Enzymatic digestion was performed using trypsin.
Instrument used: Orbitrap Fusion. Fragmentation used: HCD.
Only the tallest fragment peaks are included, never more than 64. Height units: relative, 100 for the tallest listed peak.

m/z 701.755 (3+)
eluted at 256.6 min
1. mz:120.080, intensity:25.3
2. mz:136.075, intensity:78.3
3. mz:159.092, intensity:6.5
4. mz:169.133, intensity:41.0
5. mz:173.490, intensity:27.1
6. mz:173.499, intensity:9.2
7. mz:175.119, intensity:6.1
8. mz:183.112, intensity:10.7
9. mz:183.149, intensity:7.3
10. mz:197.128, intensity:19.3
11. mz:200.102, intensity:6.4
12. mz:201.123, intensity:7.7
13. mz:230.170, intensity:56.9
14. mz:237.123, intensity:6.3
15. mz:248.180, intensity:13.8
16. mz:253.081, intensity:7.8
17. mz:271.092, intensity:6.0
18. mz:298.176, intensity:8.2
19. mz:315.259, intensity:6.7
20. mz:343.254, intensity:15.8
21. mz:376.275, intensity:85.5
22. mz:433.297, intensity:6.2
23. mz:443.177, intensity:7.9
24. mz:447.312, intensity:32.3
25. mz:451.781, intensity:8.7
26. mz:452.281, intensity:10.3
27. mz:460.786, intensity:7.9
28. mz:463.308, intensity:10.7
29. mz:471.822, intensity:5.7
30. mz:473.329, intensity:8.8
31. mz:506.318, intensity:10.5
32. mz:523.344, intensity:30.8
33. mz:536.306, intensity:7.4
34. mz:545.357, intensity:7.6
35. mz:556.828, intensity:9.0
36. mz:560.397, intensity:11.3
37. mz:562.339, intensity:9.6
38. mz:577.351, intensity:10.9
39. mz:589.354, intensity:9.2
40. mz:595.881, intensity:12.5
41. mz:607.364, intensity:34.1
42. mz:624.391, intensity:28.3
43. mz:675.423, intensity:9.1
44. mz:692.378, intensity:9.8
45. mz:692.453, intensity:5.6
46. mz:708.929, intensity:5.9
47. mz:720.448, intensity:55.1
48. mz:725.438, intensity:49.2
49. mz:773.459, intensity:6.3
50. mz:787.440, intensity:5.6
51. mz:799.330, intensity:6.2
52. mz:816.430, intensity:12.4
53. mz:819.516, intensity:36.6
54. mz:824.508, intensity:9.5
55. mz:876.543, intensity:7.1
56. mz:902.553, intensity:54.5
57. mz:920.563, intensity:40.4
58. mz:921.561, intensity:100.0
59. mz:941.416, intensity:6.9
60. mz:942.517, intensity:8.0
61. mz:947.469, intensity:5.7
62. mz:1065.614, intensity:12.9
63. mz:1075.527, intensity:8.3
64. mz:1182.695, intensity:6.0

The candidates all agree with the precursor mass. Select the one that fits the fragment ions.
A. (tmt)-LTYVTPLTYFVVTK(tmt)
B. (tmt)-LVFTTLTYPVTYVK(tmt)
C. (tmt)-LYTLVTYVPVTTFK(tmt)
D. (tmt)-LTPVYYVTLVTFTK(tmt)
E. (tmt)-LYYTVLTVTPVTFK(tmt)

Option C: (tmt)-LYTLVTYVPVTTFK(tmt). Count the b and y ions that match: 3 for A, 2 for B, 13 for C, 6 for D and 7 for E.

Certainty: confident, 99%
Marked peaks: 921.561 is y6+; 376.275 is y1+; 136.075 is imm Y; 230.170 is tag ion; 720.448 is b4+; 902.553 is b6-H2O+; 725.438 is y4+; 169.133 is internal-VP-CO; 920.563 is b6+; 819.516 is b5+; 607.364 is b3+; 523.344 is y2+; 624.391 is y3+; 120.080 is imm F; 197.128 is internal-VP; 343.254 is b1+; 1065.614 is b7-H2O+; 183.112 is internal-VT-H2O; 506.318 is b2+; 452.281 is y6-H2O++; 824.508 is y5+; 589.354 is b3-H2O+; 298.176 is internal-PVT; 201.123 is internal-VT; 315.259 is a1+; 1182.695 is b8+; 692.453 is a4+